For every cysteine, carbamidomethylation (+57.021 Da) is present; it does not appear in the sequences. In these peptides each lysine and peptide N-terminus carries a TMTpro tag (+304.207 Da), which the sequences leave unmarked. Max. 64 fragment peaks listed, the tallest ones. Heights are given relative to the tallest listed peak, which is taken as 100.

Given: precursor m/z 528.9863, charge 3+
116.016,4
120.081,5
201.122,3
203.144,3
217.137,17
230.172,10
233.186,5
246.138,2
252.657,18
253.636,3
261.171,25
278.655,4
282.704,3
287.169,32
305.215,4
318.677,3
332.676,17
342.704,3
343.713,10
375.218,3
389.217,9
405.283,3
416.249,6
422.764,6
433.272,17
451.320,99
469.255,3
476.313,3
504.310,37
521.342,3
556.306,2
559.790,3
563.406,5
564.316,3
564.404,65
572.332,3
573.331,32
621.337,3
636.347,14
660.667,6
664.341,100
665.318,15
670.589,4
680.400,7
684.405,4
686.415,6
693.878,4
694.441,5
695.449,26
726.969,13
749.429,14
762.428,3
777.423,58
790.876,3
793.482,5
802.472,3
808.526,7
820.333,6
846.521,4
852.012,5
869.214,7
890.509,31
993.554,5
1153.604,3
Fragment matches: 451.320 = y1 +K, 564.404 = y2 +I, 282.704 = y2++, 695.449 = y3 +M, 808.526 = y4 +L, 433.272 = b1 +Q, 504.310 = b2 +A, 664.341 = b3 +C, 777.423 = b4 +I, 890.509 = b5 +L, 476.313 = a2, 636.347 = a3, 749.429 = a4, 305.215 = cleaved tag
Possible sequences:
#1 QACILMIK (prob. 99%)
Mods: only the fixed ones
Elemental formula: C58[13C]14H127N13[15N]4O17S2
Theoretical neutral mass: 1583.9388 Da
Mass error: -1.1 ppm
Backbone bonds with an ion: 7 of 7
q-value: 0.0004
Protein: Myosin-11 (MYH11, P35749)
Position in protein: 745-752
Protein's organism: Homo sapiens
Order not shown by the fragments: none

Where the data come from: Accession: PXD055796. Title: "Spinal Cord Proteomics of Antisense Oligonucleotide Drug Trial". Origin (species): Homo sapiens. The protease used was trypsin. Tandem mass spectra were obtained on Orbitrap Astral by means of HCD fragmentation.